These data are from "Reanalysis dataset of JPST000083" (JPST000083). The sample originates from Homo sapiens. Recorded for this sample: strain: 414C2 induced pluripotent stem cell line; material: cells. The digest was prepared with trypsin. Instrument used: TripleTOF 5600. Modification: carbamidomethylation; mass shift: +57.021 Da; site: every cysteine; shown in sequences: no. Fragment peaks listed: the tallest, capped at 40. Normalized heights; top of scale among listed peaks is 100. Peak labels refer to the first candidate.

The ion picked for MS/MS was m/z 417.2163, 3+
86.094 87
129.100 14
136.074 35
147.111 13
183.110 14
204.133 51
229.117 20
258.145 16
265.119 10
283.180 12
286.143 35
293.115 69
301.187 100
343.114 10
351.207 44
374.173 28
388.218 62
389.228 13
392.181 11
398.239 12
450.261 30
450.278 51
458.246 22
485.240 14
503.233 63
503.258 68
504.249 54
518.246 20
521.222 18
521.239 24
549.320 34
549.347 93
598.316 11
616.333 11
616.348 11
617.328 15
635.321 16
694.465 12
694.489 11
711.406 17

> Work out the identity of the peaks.
147.111 y1, 204.133 y2, 301.187 y3, 388.218 y4, 616.333 y6, 229.117 b2, 392.181 b3, 521.222 b4, 598.316 y6-H2O, 711.406 y7-H2O, 374.173 b3-H2O, 86.094 imm L/I, 136.074 imm Y

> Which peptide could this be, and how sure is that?
EVYELLDSPGK - very strong